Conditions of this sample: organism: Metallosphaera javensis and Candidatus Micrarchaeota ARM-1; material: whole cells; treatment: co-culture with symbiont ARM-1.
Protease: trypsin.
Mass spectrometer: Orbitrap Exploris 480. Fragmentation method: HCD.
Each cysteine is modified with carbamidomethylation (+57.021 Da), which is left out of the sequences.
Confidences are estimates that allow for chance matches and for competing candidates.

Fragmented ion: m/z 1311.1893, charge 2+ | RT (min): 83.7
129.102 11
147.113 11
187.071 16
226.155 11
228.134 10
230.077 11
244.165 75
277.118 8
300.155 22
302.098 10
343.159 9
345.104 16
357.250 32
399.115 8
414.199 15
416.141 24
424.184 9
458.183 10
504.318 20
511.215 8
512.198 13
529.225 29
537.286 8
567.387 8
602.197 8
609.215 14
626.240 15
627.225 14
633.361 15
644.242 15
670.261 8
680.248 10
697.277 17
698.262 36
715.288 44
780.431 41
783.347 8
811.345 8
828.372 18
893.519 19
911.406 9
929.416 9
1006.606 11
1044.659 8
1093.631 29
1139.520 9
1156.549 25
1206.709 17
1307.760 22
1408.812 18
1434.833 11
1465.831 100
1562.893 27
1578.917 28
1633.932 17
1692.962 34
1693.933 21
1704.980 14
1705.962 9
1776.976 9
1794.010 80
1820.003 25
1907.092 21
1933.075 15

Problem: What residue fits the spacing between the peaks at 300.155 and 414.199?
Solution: The match is asparagine (N): gap 114.044, residue mass 114.043.

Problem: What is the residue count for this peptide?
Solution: The peptide is 24 residues long.

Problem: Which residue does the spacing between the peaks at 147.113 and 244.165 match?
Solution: That is a gap of 97.052, so it matches proline (P) (residue mass 97.053).

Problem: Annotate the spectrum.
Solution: 147.113 (y1 +K), 244.165 (y2 +P), 357.250 (y3 +L), 504.318 (y4 +F), 633.361 (y5 +E), 780.431 (y6 +F), 893.519 (y7 +I), 1006.606 (y8 +L), 1093.631 (y9 +S), 1206.709 (y10 +L), 1307.760 (y11 +T), 1408.812 (y12 +T), 1465.831 (y13 +G), 1578.917 (y14 +L), 1692.962 (y15 +N), 1794.010 (y16 +T), 1907.092 (y17 +I), 187.071 (b2 +DA), 300.155 (b3 +L), 414.199 (b4 +N), 529.225 (b5 +D), 715.288 (b7 +DA), 828.372 (b8 +I), 929.416 (b9 +T), 1156.549 (b11 +NL), 129.102 (y1-H2O), 226.155 (y2-H2O), 1776.976 (y16-NH3), 511.215 (b5-H2O), 512.198 (b5-NH3), 626.240 (b6-H2O), 627.225 (b6-NH3), 697.277 (b7-H2O), 698.262 (b7-NH3), 811.345 (b8-NH3), 911.406 (b9-H2O), 1139.520 (b11-NH3), 228.134 (internal LN), 230.077 (internal ND), 277.118 (internal FE), 302.098 (internal DDA), 343.159 (internal LND), 345.104 (internal NDD), 416.141 (internal NDDA), 424.184 (internal FEF)

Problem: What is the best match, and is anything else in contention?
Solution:
* DALNDDAITNLGTTLSLIFEFLPK (prob. 99%)

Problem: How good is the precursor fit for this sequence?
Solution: Theoretical m/z 1311.1891; mass error +0.2 ppm.